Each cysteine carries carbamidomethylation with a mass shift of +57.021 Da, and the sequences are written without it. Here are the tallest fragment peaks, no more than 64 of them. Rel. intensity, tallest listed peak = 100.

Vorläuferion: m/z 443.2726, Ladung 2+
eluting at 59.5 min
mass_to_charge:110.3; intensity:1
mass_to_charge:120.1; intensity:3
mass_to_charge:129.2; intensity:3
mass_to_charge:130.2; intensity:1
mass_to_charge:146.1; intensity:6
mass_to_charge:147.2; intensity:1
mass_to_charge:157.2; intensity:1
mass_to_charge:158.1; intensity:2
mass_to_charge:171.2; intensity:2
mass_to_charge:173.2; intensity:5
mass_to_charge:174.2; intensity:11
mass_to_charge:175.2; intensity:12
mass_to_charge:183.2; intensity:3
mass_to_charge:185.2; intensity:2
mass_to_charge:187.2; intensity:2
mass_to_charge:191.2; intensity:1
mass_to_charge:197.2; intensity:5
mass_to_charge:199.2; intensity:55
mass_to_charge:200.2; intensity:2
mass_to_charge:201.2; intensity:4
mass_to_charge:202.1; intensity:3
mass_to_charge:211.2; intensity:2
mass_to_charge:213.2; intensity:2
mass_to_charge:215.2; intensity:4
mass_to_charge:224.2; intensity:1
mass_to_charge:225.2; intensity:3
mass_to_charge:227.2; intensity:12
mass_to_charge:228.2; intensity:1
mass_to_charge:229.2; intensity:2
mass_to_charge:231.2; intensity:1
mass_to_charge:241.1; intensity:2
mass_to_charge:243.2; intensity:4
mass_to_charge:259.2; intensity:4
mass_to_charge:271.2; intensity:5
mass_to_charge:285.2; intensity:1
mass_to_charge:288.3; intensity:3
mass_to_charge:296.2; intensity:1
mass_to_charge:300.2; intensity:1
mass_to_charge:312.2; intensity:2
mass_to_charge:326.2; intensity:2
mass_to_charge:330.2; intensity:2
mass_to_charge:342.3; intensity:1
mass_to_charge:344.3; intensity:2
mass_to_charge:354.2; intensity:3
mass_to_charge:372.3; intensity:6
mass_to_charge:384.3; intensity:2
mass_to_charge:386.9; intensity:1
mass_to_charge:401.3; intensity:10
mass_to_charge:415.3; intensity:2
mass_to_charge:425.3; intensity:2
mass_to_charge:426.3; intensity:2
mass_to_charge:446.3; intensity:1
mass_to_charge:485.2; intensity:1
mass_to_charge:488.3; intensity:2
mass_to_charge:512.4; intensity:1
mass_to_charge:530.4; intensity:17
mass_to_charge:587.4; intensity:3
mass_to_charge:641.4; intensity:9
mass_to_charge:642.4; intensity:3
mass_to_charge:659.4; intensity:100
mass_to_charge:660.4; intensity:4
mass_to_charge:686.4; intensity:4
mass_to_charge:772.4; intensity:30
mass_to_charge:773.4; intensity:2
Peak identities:
  175.2 y1 +R
  288.3 y2 +L
  401.3 y3 +L
  530.4 y4 +E
  659.4 y5 +E
  772.4 y6 +I
  227.2 b2 +II
  271.2 y2-NH3
  384.3 y3-NH3
  641.4 y5-H2O
  199.2 a2
  660.4 y5 M+1
  773.4 y6 M+1
Candidates:
1) IIEELLR	leaning
2) LLEELLR	doubtful
Precursor neutral mass: 884.531 Da

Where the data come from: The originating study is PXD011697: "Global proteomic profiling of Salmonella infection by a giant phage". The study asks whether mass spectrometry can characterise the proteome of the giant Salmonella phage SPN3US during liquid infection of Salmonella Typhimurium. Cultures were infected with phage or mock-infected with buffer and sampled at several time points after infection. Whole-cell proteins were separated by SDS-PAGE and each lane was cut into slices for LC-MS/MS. Cells pelleted, boiled in SDS buffer, separated on 12% SDS-PAGE, each lane cut into six slices, reduced (TCEP), alkylated (iodoacetamide), trypsin digested in gel; HPLC-ESI-MS/MS on Orbitrap Fusion Lumos. Experimental condition: organism: Salmonella enterica serovar Typhimurium; material: cells; medium: M9CA medium with glucose. Digestion protease: trypsin. These spectra were measured on Orbitrap Fusion Lumos. Fragment tolerance: 0.5 m/z.